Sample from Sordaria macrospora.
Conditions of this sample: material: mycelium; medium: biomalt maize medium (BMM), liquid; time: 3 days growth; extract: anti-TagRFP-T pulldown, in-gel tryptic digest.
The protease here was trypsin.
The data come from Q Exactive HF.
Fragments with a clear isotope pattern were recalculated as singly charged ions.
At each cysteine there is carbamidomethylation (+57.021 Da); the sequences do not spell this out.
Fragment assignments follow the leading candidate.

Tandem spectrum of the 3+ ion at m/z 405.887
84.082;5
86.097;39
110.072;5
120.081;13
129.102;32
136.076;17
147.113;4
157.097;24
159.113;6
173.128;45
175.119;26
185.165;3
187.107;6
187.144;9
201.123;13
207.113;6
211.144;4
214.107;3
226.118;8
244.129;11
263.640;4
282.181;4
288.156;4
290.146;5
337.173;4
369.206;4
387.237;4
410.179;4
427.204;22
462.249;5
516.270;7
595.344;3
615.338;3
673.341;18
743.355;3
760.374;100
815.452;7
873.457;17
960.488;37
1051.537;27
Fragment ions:
| m/z | ion |
|---|---|
| 760.37 | y6 |
| 173.13 | int(SI-28) |
| 86.10 | Imm-L/I |
| 960.49 | y8 |
| 129.10 | a2 |
| 175.12 | y1 |
| 157.10 | b2 |
| 427.20 | y3 |
| 673.34 | y5 |
| 873.46 | y7 |
| 201.12 | int(SI) |
| 120.08 | Imm-F |
| 244.13 | int(GVS) |
| 226.12 | int(GVS-18) |
| 159.11 | int(VS-28) |
| 187.11 | int(VS) |
| 290.15 | y2 |
| 110.07 | Imm-H |
| 288.16 | int(SIS) |
| 337.17 | y5(2+) |
| 263.64 | y4(2+) |
| 410.18 | y3-17 |
| 214.11 | y3(2+) |
Possible peptides:
1) VGVSISFVHDR	almost certain, 99%
Modifications: none
Molecular formula: C54H86N16O16
Matched intensity: 79%
Source protein: RNA helicase (SMACR_03227, A0A8S8ZZ79)
Position in protein: 419-429
Protein's organism: Sordaria macrospora
Measured neutral mass: 1214.639 Da
Order not shown by the fragments: V1-G2